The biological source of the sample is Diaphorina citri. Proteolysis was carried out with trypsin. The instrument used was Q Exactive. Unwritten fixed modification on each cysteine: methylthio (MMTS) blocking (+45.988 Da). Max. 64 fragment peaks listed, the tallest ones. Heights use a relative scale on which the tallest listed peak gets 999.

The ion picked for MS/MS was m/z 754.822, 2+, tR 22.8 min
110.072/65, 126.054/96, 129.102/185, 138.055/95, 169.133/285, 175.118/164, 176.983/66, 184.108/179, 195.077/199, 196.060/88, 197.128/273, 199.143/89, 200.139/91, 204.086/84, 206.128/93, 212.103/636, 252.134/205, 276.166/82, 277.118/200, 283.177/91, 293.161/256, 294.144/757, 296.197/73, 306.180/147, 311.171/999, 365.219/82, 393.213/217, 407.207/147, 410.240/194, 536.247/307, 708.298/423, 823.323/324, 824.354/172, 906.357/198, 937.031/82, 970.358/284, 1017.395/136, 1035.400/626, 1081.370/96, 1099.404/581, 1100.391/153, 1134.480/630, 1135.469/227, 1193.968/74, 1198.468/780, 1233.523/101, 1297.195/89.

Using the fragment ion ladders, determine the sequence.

With a charge of 2+, the precursor at m/z 754.822 amounts to 1507.629 Da as a neutral molecule.

y-ion ladder, read starting at the C-terminus, from H2O plus a proton (19.018):
y1 175.118: +156.100 = R
y2 276.166: +101.048 = T
y3 407.207: +131.041 = M
y4 536.247: +129.040 = E
y6 708.298: +172.051 = a mass that would fit D + G
y7 823.323: +115.025 = D
y8 970.358: +147.035 = M(+15.99)
y9 1099.404: +129.046 = E
y10 1198.468: +99.064 = V
Last y ion to whole peptide (MH+): 310.17 = unidentified residues

Reading the b ions from the N-terminus, with a proton (1.007) as the start:
b2 212.103: +211.096 = a mass that would fit N + P
b3 311.171: +99.068 = V
b4 410.240: +99.069 = V

Result: <211.096>VVEM[+15.9949]D<172.051>EMTR, incomplete where a mass is shown.

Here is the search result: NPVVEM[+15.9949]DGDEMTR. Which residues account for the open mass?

Gap 211.096 -> NP (211.096)
Gap 172.051 -> GD (172.048)
Total: 1507.628 Da calculated, 1507.629 Da from the precursor.

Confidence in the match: 0.99
Peak identities:
169.133,internal PV-CO
175.118,y1
184.108,a2
195.077,b2-NH3
197.128,internal PV
199.143,internal VV
212.103,b2
276.166,y2
283.177,a3
293.161,b3-H2O
294.144,b3-NH3
296.197,internal PVV
311.171,b3
393.213,b4-NH3
407.207,y3
410.240,b4
536.247,y4
708.298,y6
823.323,y7
906.357,y8-CH4SO
970.358,y8
1035.400,y9-CH4SO
1099.404,y9
1198.468,y10